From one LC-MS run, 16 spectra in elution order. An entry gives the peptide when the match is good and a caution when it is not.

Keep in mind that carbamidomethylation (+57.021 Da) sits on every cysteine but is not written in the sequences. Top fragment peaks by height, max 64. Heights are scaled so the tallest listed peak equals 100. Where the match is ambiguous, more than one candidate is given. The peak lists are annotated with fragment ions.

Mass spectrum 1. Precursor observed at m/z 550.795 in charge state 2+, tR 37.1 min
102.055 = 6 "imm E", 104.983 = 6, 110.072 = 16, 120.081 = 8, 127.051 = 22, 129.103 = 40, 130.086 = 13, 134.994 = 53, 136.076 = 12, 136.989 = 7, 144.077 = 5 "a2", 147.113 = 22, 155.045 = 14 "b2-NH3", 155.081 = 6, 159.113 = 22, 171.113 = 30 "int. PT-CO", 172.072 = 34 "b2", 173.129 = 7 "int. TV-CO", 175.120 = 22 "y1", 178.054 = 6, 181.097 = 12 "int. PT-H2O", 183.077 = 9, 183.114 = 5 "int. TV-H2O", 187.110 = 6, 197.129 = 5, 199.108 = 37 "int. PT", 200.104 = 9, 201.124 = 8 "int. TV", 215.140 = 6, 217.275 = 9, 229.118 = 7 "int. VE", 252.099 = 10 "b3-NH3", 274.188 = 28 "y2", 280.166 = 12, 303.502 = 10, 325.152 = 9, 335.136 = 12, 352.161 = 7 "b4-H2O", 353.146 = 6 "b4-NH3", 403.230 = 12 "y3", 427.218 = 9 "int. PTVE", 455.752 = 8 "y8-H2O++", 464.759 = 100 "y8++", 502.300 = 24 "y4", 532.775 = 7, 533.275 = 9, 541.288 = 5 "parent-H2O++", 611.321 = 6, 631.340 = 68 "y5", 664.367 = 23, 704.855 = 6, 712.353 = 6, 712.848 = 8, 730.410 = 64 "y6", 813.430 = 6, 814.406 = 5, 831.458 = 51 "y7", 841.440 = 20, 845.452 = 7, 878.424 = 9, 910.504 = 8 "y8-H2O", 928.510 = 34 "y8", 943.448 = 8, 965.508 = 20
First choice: GNPTVEVEVR picked at isotope +1 99%
Modified residues: none; Chemical formula: C46H78N14O17; Calculated monoisotopic mass: 1098.5669 Da; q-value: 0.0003; Precursor neutral mass: 1099.575 Da (M+1 peak)

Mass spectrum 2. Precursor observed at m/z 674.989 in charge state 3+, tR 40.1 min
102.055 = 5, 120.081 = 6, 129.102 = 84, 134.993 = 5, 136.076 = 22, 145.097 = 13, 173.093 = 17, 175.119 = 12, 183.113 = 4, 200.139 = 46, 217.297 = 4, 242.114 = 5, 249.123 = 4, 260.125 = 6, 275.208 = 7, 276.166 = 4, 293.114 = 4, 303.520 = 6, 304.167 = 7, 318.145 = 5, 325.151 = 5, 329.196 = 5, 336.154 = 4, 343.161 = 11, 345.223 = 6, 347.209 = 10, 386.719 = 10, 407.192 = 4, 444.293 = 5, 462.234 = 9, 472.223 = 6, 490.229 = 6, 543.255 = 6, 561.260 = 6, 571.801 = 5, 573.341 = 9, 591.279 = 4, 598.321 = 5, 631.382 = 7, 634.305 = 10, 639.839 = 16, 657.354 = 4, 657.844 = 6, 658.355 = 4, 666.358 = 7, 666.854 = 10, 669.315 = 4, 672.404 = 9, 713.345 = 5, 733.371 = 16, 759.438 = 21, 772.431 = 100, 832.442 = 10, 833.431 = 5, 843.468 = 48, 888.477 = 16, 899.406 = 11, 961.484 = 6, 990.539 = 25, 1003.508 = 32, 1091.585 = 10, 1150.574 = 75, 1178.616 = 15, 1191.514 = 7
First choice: unidentified
Precursor neutral mass: 2021.945 Da

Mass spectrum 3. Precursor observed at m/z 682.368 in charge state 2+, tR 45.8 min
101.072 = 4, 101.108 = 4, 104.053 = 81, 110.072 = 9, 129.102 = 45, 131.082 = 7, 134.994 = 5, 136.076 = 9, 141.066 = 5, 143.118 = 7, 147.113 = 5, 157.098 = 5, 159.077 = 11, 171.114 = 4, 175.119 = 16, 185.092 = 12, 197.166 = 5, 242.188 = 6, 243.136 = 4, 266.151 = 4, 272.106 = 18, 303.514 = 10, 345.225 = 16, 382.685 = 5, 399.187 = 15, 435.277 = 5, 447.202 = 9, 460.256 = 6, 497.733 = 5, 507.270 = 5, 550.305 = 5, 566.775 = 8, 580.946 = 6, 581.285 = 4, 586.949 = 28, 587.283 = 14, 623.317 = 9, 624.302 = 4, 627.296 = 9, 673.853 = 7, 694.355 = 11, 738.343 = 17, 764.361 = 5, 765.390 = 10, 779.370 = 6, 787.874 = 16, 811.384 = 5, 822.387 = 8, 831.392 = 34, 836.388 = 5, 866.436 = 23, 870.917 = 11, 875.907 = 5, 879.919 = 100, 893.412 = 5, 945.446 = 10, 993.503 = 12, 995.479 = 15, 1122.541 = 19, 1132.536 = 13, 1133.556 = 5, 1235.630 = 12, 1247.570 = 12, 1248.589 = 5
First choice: unidentified
Precursor neutral mass: 1362.721 Da

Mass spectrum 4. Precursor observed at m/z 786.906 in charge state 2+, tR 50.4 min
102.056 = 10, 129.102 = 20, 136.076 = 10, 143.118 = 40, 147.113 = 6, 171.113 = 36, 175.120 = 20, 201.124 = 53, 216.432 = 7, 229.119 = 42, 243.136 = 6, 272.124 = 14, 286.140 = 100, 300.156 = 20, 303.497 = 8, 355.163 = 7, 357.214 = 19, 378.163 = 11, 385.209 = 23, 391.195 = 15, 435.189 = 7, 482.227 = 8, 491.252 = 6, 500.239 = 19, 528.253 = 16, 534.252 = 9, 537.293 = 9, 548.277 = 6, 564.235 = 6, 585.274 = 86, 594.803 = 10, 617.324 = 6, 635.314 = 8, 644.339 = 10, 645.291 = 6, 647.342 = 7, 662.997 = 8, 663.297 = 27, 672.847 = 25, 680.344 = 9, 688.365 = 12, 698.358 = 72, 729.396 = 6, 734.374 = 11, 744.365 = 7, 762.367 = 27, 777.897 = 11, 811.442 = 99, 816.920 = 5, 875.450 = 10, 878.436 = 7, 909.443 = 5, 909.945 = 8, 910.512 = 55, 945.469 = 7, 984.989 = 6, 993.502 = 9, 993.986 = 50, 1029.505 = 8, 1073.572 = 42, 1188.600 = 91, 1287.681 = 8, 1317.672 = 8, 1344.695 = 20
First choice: unidentified
Precursor neutral mass: 1571.797 Da

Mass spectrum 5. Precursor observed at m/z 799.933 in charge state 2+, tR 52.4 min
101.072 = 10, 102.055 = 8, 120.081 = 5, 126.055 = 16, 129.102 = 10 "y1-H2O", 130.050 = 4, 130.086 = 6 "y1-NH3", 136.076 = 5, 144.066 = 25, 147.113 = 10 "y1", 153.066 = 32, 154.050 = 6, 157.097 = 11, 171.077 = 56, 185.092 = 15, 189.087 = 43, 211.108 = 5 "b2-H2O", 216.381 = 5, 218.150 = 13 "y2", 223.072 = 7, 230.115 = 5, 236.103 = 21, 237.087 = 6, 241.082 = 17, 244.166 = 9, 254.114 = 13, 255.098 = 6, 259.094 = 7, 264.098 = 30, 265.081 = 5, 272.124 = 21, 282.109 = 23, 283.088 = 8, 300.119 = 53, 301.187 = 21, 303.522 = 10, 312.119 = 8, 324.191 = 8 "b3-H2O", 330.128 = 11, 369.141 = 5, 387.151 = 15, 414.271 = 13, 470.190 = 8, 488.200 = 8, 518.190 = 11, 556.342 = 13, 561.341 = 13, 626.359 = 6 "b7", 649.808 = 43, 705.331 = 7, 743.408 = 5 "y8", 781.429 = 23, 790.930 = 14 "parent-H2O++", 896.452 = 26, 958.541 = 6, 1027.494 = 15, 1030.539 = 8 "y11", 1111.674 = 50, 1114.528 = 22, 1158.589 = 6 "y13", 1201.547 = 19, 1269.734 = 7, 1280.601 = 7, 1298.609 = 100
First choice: (ac)-VSIVGAGMVSNPGVAAK 40%
Precursor neutral mass: 1597.851 Da

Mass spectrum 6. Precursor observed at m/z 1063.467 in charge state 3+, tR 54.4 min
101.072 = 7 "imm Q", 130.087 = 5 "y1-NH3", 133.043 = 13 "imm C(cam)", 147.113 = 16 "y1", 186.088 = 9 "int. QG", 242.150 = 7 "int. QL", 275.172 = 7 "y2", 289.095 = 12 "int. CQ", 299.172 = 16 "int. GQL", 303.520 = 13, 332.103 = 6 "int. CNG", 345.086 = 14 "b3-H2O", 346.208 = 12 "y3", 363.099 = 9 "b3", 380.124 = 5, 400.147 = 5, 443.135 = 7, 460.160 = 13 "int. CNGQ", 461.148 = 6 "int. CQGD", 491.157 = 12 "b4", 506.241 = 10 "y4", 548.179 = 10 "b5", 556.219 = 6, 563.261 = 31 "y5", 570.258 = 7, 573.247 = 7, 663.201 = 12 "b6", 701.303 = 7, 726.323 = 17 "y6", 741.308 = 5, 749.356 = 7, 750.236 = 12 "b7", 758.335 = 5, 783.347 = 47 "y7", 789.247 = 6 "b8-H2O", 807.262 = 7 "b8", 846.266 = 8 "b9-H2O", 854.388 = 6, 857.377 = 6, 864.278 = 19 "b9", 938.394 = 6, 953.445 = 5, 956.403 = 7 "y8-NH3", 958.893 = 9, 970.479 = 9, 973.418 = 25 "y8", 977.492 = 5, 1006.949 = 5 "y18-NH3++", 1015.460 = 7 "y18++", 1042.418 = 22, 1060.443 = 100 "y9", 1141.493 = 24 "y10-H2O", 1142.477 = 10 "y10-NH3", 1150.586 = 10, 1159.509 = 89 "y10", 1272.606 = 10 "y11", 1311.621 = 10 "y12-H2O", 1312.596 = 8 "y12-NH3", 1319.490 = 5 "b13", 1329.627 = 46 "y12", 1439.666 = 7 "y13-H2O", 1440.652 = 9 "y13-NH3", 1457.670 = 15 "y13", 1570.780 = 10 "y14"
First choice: DSCQGDSGGPVVCNGQLQGIVSW(kyn)GYGCAQK 90%
Modified residues: oxidation to kynurenine on W23; Chemical formula: C130H202N40O48S3; Calculated monoisotopic mass: 3187.3757 Da; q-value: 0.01; Precursor neutral mass: 3187.379 Da

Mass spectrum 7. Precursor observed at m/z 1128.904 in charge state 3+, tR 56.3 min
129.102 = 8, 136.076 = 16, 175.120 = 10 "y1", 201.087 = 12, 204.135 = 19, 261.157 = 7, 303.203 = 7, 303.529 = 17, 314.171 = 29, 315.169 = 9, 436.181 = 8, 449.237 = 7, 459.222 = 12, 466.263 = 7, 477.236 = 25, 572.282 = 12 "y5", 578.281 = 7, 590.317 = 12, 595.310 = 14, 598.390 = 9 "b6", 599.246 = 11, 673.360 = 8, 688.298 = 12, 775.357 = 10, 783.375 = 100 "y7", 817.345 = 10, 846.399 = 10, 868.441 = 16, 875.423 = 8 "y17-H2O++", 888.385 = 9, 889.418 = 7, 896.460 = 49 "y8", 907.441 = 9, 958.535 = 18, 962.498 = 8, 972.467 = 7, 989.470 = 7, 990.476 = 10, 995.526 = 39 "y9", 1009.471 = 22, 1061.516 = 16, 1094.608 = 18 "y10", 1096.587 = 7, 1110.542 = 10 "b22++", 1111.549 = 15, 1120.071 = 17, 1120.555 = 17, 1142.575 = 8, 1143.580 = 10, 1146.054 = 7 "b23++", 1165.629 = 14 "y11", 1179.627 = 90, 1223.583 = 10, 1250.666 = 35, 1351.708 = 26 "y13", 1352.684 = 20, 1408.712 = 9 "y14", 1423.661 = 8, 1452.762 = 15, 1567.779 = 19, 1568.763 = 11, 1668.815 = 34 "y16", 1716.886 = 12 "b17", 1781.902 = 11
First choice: SKVIGIDLGTTN(deam)SCVAVMEGGEAVVIPNPEGNR 75%
Precursor neutral mass: 3383.690 Da

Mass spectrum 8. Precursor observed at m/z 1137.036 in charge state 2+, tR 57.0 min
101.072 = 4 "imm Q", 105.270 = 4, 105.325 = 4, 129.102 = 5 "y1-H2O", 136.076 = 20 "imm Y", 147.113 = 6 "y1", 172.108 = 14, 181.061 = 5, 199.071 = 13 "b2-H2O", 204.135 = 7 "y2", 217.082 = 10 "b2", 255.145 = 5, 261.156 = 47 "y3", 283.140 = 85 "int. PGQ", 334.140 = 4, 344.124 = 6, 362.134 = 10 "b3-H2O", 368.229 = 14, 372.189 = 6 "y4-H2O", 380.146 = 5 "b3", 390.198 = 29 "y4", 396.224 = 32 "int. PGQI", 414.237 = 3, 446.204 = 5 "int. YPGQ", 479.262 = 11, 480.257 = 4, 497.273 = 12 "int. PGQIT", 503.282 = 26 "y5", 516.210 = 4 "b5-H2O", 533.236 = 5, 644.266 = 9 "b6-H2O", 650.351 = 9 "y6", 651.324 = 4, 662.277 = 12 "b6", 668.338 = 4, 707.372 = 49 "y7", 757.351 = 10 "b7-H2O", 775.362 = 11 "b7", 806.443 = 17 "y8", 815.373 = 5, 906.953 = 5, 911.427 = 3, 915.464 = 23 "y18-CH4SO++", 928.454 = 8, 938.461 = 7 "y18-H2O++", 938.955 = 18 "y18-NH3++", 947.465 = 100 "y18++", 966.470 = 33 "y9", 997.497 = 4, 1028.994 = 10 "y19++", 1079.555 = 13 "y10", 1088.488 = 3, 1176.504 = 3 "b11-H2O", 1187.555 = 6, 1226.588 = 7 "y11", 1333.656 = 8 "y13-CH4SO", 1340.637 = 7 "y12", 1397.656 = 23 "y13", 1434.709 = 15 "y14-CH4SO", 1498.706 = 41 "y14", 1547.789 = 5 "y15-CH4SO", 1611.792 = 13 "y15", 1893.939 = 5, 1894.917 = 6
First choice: (ac)-SSYPGQITGNM(ox)ICVGFLEGGK 50%
Precursor neutral mass: 2272.057 Da

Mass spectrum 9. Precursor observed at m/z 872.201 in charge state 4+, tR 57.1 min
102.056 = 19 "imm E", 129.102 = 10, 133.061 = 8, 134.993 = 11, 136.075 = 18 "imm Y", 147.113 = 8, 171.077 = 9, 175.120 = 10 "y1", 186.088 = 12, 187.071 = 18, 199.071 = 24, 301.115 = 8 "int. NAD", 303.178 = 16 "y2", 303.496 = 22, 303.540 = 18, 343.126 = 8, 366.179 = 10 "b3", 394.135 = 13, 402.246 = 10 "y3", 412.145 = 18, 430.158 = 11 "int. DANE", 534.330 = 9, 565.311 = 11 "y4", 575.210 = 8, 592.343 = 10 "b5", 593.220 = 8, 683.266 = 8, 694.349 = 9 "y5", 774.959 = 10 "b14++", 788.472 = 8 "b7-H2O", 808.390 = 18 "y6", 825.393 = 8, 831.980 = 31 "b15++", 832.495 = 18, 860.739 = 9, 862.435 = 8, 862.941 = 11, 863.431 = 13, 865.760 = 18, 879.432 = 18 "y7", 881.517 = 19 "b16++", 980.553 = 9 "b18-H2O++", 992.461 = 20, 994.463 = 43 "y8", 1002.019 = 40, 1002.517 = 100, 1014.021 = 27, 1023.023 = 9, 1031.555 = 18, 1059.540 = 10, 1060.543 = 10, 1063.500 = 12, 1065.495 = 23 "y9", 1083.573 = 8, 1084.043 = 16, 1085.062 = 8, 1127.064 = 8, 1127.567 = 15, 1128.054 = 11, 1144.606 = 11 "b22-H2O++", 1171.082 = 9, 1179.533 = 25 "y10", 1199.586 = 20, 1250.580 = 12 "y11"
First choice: DLHLLTIKPVLYAANVSEGEAANADANEYVQR picked at isotope +1 99%
Modified residues: none; Chemical formula: C153H242N42O51; Calculated monoisotopic mass: 3483.7634 Da; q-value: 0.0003; Precursor neutral mass: 3484.775 Da (M+1 peak)

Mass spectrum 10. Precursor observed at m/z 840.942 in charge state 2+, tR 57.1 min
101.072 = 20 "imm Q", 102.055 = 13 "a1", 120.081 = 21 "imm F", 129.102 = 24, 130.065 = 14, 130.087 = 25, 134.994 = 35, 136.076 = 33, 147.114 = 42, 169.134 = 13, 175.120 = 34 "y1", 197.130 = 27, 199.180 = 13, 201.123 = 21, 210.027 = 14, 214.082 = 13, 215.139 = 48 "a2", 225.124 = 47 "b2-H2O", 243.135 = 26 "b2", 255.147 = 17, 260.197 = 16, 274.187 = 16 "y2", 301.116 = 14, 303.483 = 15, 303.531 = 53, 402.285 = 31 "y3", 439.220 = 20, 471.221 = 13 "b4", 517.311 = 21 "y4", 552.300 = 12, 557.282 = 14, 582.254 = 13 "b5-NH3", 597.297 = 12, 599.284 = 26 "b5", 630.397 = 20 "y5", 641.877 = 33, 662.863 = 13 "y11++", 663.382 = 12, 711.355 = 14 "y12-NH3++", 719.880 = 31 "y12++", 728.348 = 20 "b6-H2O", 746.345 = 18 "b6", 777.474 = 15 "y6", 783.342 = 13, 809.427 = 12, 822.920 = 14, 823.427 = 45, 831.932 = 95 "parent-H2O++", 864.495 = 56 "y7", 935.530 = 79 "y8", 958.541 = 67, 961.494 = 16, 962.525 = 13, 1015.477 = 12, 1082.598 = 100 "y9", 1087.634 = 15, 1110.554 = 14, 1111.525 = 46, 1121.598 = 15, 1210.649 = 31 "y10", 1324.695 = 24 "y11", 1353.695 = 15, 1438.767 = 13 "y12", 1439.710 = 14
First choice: (fo)-TLNNQFASFIDKVR 85%
Modified residues: formylation on the N-terminus; Chemical formula: C75H117N21O23; Calculated monoisotopic mass: 1679.8631 Da; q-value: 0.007; Precursor neutral mass: 1679.869 Da

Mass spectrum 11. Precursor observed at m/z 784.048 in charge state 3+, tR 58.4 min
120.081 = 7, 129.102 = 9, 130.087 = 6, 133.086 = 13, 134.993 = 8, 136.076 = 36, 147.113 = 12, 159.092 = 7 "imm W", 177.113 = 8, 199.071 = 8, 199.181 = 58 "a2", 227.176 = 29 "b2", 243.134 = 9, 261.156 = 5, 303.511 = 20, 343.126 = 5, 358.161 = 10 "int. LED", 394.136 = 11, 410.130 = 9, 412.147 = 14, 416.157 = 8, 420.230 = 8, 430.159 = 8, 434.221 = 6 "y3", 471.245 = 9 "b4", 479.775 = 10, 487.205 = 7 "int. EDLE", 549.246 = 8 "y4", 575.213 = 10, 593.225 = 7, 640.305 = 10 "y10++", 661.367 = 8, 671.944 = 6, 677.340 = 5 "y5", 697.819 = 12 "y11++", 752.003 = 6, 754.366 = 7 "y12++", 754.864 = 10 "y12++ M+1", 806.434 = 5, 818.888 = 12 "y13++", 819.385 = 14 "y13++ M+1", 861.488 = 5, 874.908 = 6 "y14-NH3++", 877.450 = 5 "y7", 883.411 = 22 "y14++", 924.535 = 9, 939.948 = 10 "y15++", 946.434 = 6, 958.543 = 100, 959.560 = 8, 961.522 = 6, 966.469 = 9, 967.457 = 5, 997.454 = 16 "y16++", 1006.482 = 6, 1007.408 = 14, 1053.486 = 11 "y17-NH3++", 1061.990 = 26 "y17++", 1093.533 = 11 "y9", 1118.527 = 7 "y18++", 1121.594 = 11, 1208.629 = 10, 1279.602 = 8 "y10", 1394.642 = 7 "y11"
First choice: LLEDLEELDWSESIKDMQR picked at isotope +1 99%
Modified residues: none; Chemical formula: C101H161N25O37S; Calculated monoisotopic mass: 2348.1206 Da; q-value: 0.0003; Precursor neutral mass: 2349.122 Da (M+1 peak)

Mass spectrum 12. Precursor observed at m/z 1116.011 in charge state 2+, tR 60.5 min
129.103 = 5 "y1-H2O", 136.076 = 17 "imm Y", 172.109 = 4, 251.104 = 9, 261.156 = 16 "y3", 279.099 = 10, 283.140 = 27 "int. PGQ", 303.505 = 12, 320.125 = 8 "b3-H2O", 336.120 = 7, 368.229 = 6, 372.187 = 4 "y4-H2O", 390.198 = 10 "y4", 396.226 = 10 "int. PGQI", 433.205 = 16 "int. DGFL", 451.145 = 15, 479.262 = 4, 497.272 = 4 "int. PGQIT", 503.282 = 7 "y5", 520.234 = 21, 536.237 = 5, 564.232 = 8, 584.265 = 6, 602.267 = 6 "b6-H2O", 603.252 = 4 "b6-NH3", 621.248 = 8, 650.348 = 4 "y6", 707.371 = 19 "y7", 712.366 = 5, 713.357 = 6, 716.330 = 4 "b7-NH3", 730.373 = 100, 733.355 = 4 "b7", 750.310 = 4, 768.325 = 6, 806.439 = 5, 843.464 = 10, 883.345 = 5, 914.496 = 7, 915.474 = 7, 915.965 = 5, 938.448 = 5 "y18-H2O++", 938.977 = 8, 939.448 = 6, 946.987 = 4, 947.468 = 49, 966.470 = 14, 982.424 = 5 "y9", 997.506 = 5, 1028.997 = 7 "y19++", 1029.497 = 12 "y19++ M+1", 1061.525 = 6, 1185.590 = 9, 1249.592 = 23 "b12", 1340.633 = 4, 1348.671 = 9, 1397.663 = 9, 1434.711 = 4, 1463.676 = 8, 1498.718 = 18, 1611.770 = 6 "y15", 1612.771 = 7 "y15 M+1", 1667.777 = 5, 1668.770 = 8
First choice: SSYPGQITGNMICDGFLEGGK 40%
Precursor neutral mass: 2230.007 Da

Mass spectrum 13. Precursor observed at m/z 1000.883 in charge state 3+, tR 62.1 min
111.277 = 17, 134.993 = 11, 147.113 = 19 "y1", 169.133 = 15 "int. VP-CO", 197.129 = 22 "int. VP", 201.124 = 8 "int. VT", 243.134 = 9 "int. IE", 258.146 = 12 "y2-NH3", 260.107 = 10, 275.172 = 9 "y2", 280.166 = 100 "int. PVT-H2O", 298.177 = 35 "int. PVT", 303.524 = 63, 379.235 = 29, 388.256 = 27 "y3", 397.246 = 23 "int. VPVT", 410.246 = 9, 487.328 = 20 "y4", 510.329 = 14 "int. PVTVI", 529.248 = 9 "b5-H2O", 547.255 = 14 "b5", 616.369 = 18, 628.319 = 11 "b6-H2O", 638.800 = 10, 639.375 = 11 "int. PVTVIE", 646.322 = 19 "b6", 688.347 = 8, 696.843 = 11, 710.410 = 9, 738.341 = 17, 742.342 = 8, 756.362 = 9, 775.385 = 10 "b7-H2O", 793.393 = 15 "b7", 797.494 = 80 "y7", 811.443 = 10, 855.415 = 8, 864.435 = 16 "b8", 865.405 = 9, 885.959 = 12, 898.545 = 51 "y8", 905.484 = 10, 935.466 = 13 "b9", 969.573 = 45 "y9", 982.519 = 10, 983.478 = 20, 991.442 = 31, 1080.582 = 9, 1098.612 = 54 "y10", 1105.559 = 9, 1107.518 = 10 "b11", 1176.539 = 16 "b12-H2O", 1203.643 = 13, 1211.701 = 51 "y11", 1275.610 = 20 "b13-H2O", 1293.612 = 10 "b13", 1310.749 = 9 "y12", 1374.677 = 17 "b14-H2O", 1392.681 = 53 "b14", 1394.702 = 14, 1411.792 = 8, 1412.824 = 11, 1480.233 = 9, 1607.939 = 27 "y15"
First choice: LGM(ox)TQVFAADGSVVPVTVIEATPNVVLQK picked at isotope +1 99%
Modified residues: oxidation on M3; Chemical formula: C134H223N33O42S; Calculated monoisotopic mass: 2998.6049 Da; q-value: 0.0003; Precursor neutral mass: 2999.627 Da (M+1 peak)

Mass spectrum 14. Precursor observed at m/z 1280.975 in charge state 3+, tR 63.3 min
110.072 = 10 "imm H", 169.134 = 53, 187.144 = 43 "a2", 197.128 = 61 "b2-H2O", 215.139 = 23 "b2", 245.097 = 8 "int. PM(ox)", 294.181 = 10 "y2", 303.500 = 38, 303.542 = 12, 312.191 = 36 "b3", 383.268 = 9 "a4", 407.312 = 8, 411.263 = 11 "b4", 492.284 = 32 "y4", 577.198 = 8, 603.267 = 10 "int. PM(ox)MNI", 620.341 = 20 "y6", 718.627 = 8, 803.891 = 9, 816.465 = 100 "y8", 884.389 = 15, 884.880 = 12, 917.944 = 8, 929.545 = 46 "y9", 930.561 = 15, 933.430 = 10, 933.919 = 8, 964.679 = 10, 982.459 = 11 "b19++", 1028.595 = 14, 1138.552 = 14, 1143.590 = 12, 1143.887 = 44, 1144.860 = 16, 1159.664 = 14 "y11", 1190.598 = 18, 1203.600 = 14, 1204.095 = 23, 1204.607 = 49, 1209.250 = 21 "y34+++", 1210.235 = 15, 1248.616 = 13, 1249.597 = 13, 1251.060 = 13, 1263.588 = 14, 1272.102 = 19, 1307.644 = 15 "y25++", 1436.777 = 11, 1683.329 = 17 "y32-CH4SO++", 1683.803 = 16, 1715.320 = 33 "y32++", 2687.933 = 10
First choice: TLPVPM(ox)MNIVNGGAHADNN(deam)VDVQEFMVLPVGAPTFK picked at isotope +1 30%; TLPVPM(ox)MNIVNGGAHADN(deam)NVDVQEFMVLPVGAPTFK picked at isotope +1 20%; TLPVPM(ox)MNIVN(deam)GGAHADNNVDVQEFMVLPVGAPTFK picked at isotope +1 15%; TLPVPM(ox)MN(deam)IVNGGAHADNNVDVQEFMVLPVGAPTFK picked at isotope +1 15%
Precursor neutral mass: 3839.903 Da (M+1 peak)

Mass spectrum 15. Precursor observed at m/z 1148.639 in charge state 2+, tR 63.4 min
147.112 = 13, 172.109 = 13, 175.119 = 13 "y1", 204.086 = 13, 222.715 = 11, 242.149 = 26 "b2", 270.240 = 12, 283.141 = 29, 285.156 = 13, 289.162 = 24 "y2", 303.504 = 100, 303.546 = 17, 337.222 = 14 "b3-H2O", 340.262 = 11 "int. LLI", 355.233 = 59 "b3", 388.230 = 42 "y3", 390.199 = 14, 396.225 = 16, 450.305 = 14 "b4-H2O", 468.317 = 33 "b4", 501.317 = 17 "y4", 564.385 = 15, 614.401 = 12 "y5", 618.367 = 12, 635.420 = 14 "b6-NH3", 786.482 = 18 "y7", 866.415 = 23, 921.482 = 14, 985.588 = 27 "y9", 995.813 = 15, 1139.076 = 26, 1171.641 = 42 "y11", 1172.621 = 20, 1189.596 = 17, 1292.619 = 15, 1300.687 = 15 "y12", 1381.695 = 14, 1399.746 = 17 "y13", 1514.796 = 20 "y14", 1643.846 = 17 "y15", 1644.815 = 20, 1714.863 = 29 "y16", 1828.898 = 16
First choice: QLLIIAEDVEGEAQATLIVNR picked at isotope +1 99%
Modified residues: none; Chemical formula: C100H171N27O34; Calculated monoisotopic mass: 2294.2482 Da; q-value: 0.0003; Precursor neutral mass: 2295.263 Da (M+1 peak)

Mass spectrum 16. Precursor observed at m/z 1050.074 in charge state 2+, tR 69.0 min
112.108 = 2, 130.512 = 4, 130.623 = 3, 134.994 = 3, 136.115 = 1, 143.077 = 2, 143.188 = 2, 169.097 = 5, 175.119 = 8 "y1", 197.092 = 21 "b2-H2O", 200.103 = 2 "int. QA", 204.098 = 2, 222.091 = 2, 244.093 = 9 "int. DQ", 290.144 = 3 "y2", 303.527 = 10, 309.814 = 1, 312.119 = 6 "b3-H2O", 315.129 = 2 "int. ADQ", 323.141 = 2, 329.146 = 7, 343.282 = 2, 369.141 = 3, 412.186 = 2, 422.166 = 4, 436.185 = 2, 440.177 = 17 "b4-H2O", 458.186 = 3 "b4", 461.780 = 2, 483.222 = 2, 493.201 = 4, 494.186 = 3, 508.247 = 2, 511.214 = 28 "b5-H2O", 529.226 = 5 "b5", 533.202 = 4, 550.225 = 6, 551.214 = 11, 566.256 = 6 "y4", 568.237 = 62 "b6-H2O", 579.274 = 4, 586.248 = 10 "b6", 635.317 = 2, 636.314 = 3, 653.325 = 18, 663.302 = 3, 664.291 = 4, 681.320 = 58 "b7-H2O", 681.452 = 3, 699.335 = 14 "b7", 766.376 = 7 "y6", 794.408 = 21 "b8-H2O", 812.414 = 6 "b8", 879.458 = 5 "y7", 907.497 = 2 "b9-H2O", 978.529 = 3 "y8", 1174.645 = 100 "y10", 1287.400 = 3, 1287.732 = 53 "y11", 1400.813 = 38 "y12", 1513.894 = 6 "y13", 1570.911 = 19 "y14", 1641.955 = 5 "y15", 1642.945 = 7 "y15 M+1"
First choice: (ac)-TADQAGLIIPVVITVFEDR 40%
Precursor neutral mass: 2098.133 Da

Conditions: The sample was taken from Cohnella sp. The sample: strain: 56 VKM B-36720; genome: JAZDQE000000000; material: culture supernatant (secretome); extract: in-gel tryptic digest. The peptides result from digestion with trypsin. Precursors were fragmented using HCD; instrument: Q Exactive HF.